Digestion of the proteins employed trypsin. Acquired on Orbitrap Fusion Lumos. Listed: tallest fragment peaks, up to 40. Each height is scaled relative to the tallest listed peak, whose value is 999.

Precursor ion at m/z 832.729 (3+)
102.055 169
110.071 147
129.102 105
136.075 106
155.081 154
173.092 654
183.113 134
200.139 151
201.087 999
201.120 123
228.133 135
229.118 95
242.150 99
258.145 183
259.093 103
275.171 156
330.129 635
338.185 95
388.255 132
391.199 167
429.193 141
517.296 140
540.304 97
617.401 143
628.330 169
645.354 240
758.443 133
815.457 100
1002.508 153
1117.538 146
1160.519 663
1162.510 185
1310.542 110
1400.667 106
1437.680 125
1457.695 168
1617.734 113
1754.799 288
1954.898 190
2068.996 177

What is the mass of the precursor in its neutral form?
2495.165 Da; that is (m/z − 1.00728) times 3.

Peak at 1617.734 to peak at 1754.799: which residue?
The spacing of 137.065 matches histidine (H), whose residue mass is 137.059.

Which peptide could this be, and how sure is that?
AEEVLSLHC(+57.02)GPWDDEIQELQK
Reliability: 0.99

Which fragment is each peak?
y2 (275.17) | y3 (388.26) | y4 (517.30) | y5 (645.35) | y6 (758.44) | y8 (1002.51) | y9 (1117.54) | y11 (1400.67) | y12 (1457.70) | y13 (1617.73) | y14 (1754.80) | y16 (1954.90) | b2 (201.09) | b3 (330.13) | b4 (429.19) | y1-H2O (129.10) | y2-NH3 (258.15) | y5-NH3 (628.33) | a2 (173.09) | internal GP (155.08) | internal EV (229.12) | internal IQ (242.15) | internal EE (259.09) | internal SLH (338.19) | imm. E (102.06) | imm. H (110.07)